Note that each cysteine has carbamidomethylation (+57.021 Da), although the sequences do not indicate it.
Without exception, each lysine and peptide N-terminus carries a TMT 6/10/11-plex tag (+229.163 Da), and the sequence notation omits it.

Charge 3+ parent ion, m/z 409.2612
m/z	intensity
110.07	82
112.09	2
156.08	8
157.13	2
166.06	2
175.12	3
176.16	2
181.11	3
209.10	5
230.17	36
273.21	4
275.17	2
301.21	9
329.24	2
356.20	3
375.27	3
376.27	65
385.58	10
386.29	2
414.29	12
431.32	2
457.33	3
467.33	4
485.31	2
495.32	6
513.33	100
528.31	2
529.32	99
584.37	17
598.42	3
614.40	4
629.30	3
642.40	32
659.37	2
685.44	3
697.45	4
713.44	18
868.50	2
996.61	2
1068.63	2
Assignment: LADLAHK, 45% or LADALHK, 30% or something else, 25%
Two adjacent residues could be the other way round.
Precursor neutral mass: 1224.762 Da
Annotated peaks, assuming the first:
110.07	immonium H
181.11	int(AH-CO)
209.10	int(AH)
230.17	tag ion
376.27	y1
386.29	a2
414.29	b2
495.32	y2-H2O
513.33	y2
529.32	b3
584.37	y3
614.40	a4
642.40	b4
685.44	a5
697.45	y4
713.44	b5

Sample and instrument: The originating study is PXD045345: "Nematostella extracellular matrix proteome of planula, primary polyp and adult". Species of origin: Nematostella vectensis. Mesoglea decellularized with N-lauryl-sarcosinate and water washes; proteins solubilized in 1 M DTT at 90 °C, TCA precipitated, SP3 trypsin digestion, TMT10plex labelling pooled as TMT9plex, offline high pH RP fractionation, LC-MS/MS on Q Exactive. Sample details: material: decellularized mesoglea (extracellular matrix). Digestion was done with trypsin. Run on Q Exactive.